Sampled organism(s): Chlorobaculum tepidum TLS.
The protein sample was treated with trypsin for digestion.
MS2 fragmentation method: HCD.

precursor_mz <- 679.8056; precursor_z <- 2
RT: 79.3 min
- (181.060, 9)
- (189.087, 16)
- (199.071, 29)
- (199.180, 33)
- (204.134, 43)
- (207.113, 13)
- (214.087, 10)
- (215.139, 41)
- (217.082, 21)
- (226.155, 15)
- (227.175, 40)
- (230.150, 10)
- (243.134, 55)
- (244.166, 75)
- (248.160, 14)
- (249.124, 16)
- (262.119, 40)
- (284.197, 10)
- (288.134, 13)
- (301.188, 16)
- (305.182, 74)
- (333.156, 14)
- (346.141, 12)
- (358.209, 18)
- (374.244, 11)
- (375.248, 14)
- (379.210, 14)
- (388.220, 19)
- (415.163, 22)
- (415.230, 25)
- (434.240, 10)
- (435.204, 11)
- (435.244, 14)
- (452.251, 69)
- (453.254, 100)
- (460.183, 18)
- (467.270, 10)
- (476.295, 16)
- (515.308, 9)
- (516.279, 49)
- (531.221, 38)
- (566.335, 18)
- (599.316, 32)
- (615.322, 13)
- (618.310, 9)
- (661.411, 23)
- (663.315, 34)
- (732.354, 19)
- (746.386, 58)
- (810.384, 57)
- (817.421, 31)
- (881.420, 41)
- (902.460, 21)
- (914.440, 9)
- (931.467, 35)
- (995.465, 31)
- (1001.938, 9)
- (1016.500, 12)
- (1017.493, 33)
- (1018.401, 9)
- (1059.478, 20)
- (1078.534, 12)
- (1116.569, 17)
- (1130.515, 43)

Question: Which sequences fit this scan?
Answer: ESFNAFM[+15.9949]TGNPK - 99%

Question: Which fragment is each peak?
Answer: 189.087 a2, 199.071 b2-H2O, 217.082 b2, 226.155 y2-H2O, 244.166 y2, 333.156 int(FNA), 346.141 b3-H2O, 358.209 y3, 415.230 y4, 460.183 b4-H2O, 516.279 y5, 531.221 b5-H2O, 599.316 y6-CH4SO, 663.315 y6, 746.386 y7-CH4SO, 810.384 y7, 817.421 y8-CH4SO, 881.420 y8, 931.467 y9-CH4SO, 995.465 y9, 1078.534 y10-CH4SO

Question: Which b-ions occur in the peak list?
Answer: b2.

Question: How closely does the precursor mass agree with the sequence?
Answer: Computed m/z 679.8059, giving -0.4 ppm error.

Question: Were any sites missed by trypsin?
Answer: It has none.